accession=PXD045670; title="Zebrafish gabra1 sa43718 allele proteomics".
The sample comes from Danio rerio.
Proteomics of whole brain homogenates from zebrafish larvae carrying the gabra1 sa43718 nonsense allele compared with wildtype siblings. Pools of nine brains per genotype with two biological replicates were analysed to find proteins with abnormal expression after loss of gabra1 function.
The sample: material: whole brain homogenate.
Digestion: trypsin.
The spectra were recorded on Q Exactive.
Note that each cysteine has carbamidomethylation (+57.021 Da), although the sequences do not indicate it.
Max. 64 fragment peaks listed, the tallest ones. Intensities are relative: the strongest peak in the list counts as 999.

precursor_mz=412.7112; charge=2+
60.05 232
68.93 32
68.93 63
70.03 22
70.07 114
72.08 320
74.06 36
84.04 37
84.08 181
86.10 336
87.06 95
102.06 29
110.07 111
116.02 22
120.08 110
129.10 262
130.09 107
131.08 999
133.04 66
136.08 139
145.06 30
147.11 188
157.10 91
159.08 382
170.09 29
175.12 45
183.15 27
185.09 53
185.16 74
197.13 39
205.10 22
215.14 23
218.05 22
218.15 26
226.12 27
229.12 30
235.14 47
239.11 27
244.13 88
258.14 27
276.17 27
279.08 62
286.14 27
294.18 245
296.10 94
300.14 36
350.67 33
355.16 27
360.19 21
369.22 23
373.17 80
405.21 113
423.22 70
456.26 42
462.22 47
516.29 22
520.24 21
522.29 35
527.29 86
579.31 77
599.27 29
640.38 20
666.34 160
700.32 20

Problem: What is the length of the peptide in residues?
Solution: 8 amino acid residues.

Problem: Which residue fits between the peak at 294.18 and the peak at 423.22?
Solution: A residue mass of 129.04, that of glutamate (E), matches the observed gap of 129.04.

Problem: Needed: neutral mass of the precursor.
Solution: 823.408 Da, calculated as (m/z − 1.00728) × 2.

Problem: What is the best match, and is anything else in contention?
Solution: SASGVEFK, high, 99%

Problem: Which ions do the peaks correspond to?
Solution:
131.08 a2
159.08 b2
72.08 immonium V
129.10 y1-H2O
294.18 y2
60.05 a1
147.11 y1
84.08 immonium K-NH3
666.34 y6
405.21 y3-H2O
120.08 immonium F
130.09 y1-NH3
157.10 int GV
244.13 int SGV
373.17 int SGVE
579.31 y5
423.22 y3
84.04 immonium E-H2O
522.29 y4
145.06 int SG
229.12 int VE
102.06 immonium E
286.14 int GVE
226.12 int SGV-H2O
276.17 y2-H2O
360.19 y7-H2O++

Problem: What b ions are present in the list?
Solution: b2.

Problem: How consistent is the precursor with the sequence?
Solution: The computed m/z is 412.7111; the error is therefore +0.3 ppm.

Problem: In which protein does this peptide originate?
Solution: Non-selective voltage-gated ion channel VDAC2 (vdac2, Q8AWD0), residues 35 to 42.

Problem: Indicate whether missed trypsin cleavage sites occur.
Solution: Zero.